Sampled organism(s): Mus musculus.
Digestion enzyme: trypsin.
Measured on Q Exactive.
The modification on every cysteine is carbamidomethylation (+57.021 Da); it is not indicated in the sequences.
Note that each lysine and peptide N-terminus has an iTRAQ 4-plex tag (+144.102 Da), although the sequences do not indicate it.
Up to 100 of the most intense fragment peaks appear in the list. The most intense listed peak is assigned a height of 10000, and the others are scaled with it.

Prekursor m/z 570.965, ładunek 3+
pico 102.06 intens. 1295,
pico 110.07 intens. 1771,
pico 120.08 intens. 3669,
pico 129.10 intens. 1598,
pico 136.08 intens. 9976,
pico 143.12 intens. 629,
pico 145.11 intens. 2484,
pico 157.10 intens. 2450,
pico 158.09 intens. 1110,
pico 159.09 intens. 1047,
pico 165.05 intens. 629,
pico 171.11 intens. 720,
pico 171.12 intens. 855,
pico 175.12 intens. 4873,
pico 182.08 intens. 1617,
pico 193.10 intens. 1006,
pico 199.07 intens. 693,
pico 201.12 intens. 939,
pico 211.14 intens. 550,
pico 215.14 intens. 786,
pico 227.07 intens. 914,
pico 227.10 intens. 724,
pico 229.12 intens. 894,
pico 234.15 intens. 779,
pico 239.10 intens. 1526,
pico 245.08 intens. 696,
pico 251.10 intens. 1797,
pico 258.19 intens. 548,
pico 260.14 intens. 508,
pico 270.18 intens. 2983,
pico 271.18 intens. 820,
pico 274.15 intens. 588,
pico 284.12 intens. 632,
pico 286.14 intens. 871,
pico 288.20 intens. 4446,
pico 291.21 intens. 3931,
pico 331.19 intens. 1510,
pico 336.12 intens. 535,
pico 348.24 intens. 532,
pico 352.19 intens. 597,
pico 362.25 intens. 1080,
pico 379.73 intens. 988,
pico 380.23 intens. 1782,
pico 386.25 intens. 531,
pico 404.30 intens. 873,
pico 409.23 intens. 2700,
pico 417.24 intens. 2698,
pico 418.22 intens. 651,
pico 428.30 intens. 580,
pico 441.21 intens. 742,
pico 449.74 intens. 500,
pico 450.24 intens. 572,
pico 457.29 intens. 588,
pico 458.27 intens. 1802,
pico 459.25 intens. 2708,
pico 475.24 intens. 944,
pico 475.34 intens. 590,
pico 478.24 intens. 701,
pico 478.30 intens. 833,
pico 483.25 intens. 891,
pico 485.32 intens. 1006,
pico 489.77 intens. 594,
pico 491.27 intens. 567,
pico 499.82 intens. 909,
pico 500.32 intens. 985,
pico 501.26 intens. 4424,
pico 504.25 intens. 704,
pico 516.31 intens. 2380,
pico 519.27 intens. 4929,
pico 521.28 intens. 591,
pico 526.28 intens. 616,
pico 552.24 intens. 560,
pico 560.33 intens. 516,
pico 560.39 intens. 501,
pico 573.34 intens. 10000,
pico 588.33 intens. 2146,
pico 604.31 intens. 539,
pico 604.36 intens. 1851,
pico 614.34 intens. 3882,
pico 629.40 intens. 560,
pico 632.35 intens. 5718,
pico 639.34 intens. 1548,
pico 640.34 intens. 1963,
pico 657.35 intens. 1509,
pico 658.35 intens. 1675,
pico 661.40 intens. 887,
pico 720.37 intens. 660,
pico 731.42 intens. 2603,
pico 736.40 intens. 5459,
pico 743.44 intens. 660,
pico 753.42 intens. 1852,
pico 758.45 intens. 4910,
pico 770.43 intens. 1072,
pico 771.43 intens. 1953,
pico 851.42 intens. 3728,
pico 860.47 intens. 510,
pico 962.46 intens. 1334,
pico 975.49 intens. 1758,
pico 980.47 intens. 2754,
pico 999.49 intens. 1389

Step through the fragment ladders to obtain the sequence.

A precursor at m/z 570.965 with charge 3+ means a neutral mass of 1709.873 Da.

y ladder from the C-terminus, baseline water + proton = 19.018:
y1 175.12: +156.10 = R
y2 288.20: +113.08 = L/I
y3 417.24: +129.04 = E
y4 516.31: +99.07 = V
y5 573.34: +57.03 = G
y6 736.40: +163.06 = Y
y7 851.42: +115.02 = D
y8 980.47: +129.05 = E
Delta (MH+ - last y): 730.41 = a stretch that the mass alone does not identify

Take a proton (1.007) as the start and read the b series from the N-terminus:
b1 331.19: +330.18 = W with the terminal +144.10
b2 418.22: +87.03 = S
b3 519.27: +101.05 = T
b4 632.35: +113.08 = L/I
b5 731.42: +99.07 = V
b6 860.47: +129.05 = E
b7 975.49: +115.02 = D

The sequence assigned to this spectrum is WSTLVEDYGVELR, and its computed mass is 1709.875 Da. The mass differences alone cannot distinguish L from I.

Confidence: almost certain, 99%
Fragment annotation:
immonium E	102.06
GV-CO internal	129.10
immonium Y	136.08
intact tag	145.11
GV internal	157.10
y1-NH3	158.09
immonium W	159.09
y1	175.12
VE-CO internal	201.12
TL internal	215.14
ED-H2O internal	227.07
VE internal	229.12
ED internal	245.08
y2-NH3	271.18
GVE internal	286.14
y2	288.20
b1	331.19
DYG internal	336.12
y3	417.24
b2	418.22
a3	491.27
b3-H2O	501.26
y4	516.31
b3	519.27
y5	573.34
a4	604.36
b4-H2O	614.34
b4	632.35
b5	731.42
y6	736.40
y7	851.42
b6	860.47
y8-H2O	962.46
b7	975.49
y8	980.47